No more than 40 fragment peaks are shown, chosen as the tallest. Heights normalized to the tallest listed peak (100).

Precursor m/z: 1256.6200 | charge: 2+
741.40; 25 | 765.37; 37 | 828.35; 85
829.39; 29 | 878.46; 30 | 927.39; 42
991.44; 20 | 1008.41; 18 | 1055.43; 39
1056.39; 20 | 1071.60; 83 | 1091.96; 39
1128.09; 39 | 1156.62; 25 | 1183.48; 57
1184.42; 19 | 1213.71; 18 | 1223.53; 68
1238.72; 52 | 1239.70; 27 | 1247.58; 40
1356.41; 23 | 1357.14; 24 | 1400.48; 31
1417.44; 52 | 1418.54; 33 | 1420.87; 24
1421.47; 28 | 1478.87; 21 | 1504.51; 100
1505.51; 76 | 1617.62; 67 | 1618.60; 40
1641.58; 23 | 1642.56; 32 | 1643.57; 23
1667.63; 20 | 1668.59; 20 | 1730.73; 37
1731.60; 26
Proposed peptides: {"QELPQWLLSYAQQVSSFSSSAR": "90%"}
Formula: C112H170N30O36 | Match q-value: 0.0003 | Protein's organism: Bemisia tabaci | Neutral mass: 2511.225 Da | Order not fixed by the main ion series: Q1-E2, P4-W6, Y10-A11, S16-R22
Matched peaks: y7 = 741.40, y8 = 828.35, y8 iso1 = 829.39, y9 = 927.39, b8-17 = 991.44, b8 = 1008.41, y10 = 1055.43, y10 iso1 = 1056.39, y19(2+) = 1071.60, y20(2+) = 1128.09, y11 = 1183.48, y11 iso1 = 1184.42, prec-18(2+) = 1247.58, y13 = 1417.44, y13 iso1 = 1418.54, y14 = 1504.51, y14 iso1 = 1505.51, y15 = 1617.62, y15 iso1 = 1618.60, b14-17 = 1667.63, b14-17 iso1 = 1668.59, y16 = 1730.73, y16 iso1 = 1731.60

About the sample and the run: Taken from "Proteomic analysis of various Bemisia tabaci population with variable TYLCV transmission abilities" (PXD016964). In terms of species, the sample is from Bemisia tabaci. The sample: material: whole adult insects; medium: cotton seedlings. Protease: trypsin. MS/MS acquired on LTQ Orbitrap Velos. Expect fragment mass errors of up to 0.5 m/z.